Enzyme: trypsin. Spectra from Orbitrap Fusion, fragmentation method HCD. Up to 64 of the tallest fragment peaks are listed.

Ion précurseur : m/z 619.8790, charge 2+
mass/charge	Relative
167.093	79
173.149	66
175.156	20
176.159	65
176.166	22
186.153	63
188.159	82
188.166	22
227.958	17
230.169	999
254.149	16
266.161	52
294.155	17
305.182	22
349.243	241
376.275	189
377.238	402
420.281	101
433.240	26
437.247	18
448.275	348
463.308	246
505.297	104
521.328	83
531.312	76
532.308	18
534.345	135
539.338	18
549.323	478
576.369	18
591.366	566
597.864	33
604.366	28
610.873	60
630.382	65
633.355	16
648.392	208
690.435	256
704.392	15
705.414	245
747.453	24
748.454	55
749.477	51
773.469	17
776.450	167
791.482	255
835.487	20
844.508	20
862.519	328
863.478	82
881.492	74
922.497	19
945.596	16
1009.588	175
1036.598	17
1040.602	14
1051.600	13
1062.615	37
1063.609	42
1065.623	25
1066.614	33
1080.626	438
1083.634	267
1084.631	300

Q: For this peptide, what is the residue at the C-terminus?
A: The residue is lysine (K).

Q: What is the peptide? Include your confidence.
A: (tmt)-FATVGASK(tmt), probability 99%

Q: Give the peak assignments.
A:
- tag ion, 230.17
- y4, 591.37
- b3, 549.32
- b1, 377.24
- b2, 448.28
- y7, 862.52
- y5, 690.44
- y6, 791.48
- y2, 463.31
- b5, 705.41
- a1, 349.24
- b4, 648.39
- y1, 376.28
- b6, 776.45
- y3, 534.35
- a2, 420.28
- a3, 521.33
- b7, 863.48
- b3-H2O, 531.31
- b4-H2O, 630.38
- precursor-H2O²⁺, 610.87
- a6, 748.45
- y7-H2O, 844.51
- a7, 835.49
- y6-H2O, 773.47

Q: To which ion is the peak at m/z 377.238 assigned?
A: m/z 377.238 represents b1, namely the first residue (F), charge 1+.

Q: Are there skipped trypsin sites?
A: Count: 0.